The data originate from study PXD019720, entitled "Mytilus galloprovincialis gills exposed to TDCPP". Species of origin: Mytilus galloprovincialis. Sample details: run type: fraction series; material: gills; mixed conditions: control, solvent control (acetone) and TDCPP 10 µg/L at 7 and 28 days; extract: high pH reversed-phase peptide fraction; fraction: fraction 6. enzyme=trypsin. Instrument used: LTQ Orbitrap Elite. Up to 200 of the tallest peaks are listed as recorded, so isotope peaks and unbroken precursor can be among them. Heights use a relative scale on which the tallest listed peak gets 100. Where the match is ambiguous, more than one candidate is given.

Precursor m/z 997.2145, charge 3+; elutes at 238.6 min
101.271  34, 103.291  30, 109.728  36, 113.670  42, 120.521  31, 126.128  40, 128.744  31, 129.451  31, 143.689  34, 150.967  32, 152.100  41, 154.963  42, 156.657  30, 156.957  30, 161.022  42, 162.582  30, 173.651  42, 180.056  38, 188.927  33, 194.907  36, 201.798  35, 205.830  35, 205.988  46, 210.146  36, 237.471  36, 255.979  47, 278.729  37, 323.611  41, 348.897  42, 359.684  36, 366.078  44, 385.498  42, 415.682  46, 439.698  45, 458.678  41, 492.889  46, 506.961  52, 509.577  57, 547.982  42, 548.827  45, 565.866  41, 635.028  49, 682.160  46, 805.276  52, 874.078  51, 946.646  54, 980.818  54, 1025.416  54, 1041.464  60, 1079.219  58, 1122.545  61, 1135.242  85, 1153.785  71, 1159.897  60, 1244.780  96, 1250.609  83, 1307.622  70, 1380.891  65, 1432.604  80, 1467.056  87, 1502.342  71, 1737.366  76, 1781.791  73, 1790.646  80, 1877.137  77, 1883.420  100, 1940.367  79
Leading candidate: [+229.1629]-ITFTEEGDQGPNNIPADIVFILK[+229.1629] (weak)
Precursor neutral mass: 2988.622 Da
Identified fragments: 1244.780 is y9 | 1122.545 is b8 | 1250.609 is b9 | 1307.622 is b10 | 565.866 is y8-NH3^2 | 126.128 is reporter